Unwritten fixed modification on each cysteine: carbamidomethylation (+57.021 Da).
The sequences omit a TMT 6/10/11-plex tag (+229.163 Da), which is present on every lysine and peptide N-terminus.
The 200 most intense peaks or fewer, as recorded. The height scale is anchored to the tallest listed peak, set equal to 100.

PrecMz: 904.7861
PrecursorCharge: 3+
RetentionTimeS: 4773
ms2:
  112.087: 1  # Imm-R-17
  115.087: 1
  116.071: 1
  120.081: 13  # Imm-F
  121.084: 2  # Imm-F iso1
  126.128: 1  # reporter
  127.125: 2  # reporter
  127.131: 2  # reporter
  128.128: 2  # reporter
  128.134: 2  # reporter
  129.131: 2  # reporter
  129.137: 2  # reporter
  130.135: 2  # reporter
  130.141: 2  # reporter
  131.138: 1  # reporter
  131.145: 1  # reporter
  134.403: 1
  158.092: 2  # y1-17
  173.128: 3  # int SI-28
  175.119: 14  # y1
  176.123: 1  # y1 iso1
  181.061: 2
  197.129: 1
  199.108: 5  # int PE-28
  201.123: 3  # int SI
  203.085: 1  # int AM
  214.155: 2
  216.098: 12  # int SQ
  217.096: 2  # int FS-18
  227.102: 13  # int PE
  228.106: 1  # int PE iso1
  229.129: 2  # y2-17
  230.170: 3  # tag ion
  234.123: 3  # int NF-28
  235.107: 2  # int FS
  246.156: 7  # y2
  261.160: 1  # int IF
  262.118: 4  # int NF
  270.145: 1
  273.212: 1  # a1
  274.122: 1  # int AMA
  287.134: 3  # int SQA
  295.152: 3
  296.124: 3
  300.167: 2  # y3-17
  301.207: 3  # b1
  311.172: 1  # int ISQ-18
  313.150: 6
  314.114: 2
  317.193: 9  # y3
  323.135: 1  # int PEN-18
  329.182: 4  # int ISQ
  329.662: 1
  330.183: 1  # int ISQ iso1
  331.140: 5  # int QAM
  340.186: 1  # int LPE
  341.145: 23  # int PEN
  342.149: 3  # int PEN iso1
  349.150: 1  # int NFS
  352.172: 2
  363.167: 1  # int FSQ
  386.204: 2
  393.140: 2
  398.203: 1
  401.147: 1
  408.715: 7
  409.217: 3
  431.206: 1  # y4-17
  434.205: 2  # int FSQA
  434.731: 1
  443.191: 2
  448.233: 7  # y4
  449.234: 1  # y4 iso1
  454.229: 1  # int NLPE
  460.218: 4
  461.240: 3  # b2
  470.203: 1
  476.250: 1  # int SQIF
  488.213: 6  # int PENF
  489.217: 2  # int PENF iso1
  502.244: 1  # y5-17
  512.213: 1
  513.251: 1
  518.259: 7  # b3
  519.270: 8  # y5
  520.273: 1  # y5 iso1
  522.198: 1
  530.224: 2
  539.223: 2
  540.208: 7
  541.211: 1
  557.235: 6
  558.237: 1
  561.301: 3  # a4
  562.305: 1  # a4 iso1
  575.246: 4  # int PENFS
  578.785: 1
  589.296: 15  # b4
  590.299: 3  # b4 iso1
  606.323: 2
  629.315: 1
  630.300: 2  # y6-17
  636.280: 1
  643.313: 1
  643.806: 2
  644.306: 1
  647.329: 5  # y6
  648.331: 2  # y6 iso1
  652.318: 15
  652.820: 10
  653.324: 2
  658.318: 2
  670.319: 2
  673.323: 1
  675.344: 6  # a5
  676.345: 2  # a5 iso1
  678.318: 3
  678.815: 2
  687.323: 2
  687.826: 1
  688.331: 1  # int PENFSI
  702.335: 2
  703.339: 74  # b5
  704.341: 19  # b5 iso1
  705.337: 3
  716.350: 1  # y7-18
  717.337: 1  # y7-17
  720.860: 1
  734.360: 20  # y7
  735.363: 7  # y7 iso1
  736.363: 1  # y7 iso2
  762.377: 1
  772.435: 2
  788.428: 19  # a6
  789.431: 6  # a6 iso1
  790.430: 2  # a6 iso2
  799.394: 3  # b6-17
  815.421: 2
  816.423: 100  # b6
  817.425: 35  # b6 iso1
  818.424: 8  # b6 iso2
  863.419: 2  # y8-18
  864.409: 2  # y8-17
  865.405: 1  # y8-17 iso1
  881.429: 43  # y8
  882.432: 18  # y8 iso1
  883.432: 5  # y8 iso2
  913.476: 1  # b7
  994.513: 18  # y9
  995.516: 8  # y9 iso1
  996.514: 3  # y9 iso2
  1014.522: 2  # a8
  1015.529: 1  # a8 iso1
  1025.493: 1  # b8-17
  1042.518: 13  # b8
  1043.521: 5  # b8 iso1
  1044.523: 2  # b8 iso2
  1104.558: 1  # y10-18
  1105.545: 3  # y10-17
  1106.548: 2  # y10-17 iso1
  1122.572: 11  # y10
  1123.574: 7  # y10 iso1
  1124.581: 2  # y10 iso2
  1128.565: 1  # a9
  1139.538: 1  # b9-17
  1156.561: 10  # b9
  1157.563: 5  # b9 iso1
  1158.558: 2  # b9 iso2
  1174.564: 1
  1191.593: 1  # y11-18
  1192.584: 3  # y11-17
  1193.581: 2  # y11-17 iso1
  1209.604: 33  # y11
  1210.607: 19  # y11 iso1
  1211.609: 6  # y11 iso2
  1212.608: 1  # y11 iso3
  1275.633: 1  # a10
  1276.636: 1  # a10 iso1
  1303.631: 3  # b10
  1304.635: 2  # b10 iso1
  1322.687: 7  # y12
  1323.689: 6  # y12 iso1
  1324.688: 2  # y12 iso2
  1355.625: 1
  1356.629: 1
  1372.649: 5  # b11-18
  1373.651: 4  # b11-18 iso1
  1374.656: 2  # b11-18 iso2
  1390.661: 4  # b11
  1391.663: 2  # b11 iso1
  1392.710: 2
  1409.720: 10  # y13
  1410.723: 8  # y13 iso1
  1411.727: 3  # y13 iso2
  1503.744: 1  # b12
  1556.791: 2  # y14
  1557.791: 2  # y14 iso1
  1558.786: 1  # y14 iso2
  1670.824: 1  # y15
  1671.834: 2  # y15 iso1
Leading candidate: ACGANLPENFSISQIFSQAMAAR
Certainty: 99%
Mods: only the fixed ones
Molecular formula: C114[13C]4H187N32[15N]O36S2
Monoisotopic mass: 2711.3362 Da
Mass error: +0.1 ppm
Bond coverage: 22 of 22
Taxon: Mus musculus

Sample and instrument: Sample origin: Mus musculus. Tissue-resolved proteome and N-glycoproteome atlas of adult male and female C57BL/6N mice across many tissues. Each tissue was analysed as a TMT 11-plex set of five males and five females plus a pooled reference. Recorded for this sample: strain: C57BL/6N; sex: male and female mixed in TMT set. The proteins were cleaved with trypsin. Spectra were recorded on Orbitrap Exploris 240 using HCD fragmentation.